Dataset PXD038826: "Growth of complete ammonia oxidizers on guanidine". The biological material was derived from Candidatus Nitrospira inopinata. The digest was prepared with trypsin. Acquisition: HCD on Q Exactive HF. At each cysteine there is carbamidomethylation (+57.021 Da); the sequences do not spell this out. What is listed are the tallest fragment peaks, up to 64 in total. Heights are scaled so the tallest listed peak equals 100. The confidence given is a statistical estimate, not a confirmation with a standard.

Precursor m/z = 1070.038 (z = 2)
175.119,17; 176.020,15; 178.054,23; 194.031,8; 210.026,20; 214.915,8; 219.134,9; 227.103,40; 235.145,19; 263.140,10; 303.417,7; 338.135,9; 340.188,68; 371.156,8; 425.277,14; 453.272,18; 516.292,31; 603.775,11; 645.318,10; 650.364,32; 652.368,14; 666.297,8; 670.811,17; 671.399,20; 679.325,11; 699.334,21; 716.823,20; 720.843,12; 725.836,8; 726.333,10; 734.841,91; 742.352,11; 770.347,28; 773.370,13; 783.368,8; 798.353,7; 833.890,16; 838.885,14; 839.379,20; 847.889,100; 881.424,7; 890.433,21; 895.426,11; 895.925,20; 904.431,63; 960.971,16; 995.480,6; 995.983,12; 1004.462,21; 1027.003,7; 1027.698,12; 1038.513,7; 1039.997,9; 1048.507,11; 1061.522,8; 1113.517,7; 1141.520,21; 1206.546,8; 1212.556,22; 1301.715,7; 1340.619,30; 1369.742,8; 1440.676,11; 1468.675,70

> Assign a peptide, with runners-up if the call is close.
#1 VYTGPDHPHHAQQPELISL	firm, 99%

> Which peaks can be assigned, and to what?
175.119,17 ?; 176.020,15 ?; 178.054,23 ?; 194.031,8 ?; 210.026,20 ?; 214.915,8 ?; 219.134,9 y2; 227.103,40 int(PE); 235.145,19 a2; 263.140,10 b2; 303.417,7 ?; 338.135,9 ?; 340.188,68 int(PEL); 371.156,8 int(TGPD); 425.277,14 ?; 453.272,18 int(PELI); 516.292,31 ?; 603.775,11 ?; 645.318,10 ?; 650.364,32 ?; 652.368,14 ?; 666.297,8 ?; 670.811,17 b12^2; 671.399,20 y6; 679.325,11 ?; 699.334,21 int(PHHAQQ); 716.823,20 ?; 720.843,12 ?; 725.836,8 b13-H2O^2; 726.333,10 b13-NH3^2; 734.841,91 b13^2; 742.352,11 a7; 770.347,28 b7; 773.370,13 ?; 783.368,8 b14^2; 798.353,7 ?; 833.890,16 ?; 838.885,14 b15-H2O^2; 839.379,20 b15-NH3^2; 847.889,100 b15^2; 881.424,7 ?; 890.433,21 ?; 895.426,11 b16-H2O^2; 895.925,20 b16-NH3^2; 904.431,63 b16^2; 960.971,16 b17^2; 995.480,6 b18-H2O^2; 995.983,12 b18-NH3^2; 1004.462,21 b9; 1027.003,7 ?; 1027.698,12 ?; 1038.513,7 ?; 1039.997,9 ?; 1048.507,11 ?; 1061.522,8 precursor-NH3^2; 1113.517,7 ?; 1141.520,21 b10; 1206.546,8 ?; 1212.556,22 b11; 1301.715,7 ?; 1340.619,30 b12; 1369.742,8 ?; 1440.676,11 a13; 1468.675,70 b13